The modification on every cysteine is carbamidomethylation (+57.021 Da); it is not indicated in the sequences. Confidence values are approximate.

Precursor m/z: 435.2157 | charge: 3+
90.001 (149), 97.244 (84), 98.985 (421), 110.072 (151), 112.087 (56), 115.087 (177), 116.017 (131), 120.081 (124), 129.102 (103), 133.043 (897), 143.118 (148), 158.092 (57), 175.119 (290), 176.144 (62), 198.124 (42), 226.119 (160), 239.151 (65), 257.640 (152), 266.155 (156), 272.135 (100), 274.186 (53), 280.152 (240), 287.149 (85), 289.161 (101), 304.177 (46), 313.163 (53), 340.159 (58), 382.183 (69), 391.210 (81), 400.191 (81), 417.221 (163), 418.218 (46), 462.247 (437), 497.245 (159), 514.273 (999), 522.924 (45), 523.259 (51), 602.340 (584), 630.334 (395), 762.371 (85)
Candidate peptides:
1. FRSAPACPQNR (prob. 99%)
Theoretical neutral mass: 1302.6251 Da
Mass error: +0.1 ppm
Intensity explained: 72%
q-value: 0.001
From protein: Eosinophil peroxidase (Epx, D3ZSY4)
Location: 286-296
Observed mass: 1302.625 Da
Termini: one end was not made by the enzyme
Peak identities:
175.119	y1+
289.161	y2+
417.221	y3+
514.273	y4+
257.640	y4++
304.177	b2+
391.210	b3+
462.247	b4+
280.152	b5++
630.334	b6+
158.092	y1-NH3+
272.135	y2-NH3+
400.191	y3-NH3+
497.245	y4-NH3+
287.149	b2-NH3+
602.340	a6+
198.124	internal PQ-CO
226.119	internal PQ
340.159	internal PQN
112.087	R-NH3 immonium
120.081	F immonium
133.043	C(cam) immonium

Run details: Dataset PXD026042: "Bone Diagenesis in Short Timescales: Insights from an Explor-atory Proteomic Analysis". Sample source (organism): Rattus rattus. Exploratory bottom-up proteomics of rat limb bones to see how post-mortem conditions affect bone protein decay over short forensic timescales. Whole carcasses and excised fleshed limbs were exposed on a plastic surface, and defleshed bones were buried in soil. Samples were retrieved at intervals over 28 weeks, with 0-week controls. Bone decalcified in 10% formic acid; the insoluble pellet was extracted with guanidine hydrochloride, buffer-exchanged, reduced, alkylated, trypsin-digested and C18-desalted; nanoLC-MS/MS on a Q Exactive Plus with a top-10 DDA method. Experimental condition: material: limb bone; extract: acid-insoluble guanidine hydrochloride extract. Protein cleavage by trypsin.